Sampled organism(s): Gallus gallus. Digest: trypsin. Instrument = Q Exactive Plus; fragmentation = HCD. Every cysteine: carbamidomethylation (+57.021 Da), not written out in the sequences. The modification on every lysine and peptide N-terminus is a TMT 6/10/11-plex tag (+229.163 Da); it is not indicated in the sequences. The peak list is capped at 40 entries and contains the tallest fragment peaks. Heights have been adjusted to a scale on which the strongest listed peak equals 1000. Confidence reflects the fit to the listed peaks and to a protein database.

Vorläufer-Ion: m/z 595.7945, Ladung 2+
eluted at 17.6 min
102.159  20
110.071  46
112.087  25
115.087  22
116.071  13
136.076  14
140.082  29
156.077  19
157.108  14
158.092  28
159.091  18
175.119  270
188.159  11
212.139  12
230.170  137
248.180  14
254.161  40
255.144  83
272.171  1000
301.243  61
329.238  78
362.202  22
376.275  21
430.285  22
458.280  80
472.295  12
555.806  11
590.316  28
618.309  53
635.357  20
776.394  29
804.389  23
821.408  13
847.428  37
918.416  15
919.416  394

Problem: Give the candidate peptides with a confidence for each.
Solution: VECWDPR (prob. 0.98)

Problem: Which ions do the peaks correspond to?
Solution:
ion	m/z
y1	175.119
y2	272.171
b1	329.238
b2	458.280
b3	618.309
b4	804.389
b5	919.416
y1-H2O	157.108
y1-NH3	158.092
y2-H2O	254.161
y2-NH3	255.144
a1	301.243
a2	430.285
a3	590.316
a4	776.394
immonium R-NH3	112.087
immonium W	159.091
intact tag	230.170

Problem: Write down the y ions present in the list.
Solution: y1 and y2.

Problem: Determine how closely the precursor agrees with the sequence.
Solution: Compared with the calculated m/z (595.7949), the error amounts to -0.7 ppm.